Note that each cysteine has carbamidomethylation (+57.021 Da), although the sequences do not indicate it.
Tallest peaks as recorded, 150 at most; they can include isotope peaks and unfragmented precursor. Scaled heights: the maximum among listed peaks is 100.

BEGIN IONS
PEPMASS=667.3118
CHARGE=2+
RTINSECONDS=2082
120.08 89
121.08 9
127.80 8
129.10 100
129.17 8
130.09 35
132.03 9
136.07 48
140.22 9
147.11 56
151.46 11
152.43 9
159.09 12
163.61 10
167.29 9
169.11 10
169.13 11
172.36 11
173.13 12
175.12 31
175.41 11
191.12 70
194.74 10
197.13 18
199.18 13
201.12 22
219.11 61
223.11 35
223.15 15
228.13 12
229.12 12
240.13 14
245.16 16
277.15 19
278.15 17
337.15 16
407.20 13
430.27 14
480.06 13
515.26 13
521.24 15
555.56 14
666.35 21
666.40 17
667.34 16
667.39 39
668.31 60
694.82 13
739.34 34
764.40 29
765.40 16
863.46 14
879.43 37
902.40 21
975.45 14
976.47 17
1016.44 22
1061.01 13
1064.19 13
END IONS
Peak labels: y(1) 147.11, y(2) 278.15, y(3) 407.20, y(4) 521.24, y(6) 739.34, y(7) 902.40, y(8) 1016.44, b(2) 219.11, y(1)-18 129.10, y(1)-17 130.09, a(2) 191.12, imm(F) 120.08, imm(Y) 136.07, imm(F) iso1 121.08
Suggested sequence: AFVNYAFNEMK
Match probability: 0.99
Formula: C62H88N14O17S
Calculated mass: 1332.6173 Da
Matched intensity: 44%
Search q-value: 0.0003
Source protein: GCN5-related N-acetyltransferase (Fjoh_5041, A5F9T7)
Residues whose order the peaks leave open: A1-F2, A6-F7

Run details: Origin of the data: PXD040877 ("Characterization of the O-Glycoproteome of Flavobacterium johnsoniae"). The sample was taken from Flavobacterium johnsoniae UW101. Digestion of the proteins employed trypsin. Instrument of acquisition: Orbitrap Fusion Lumos.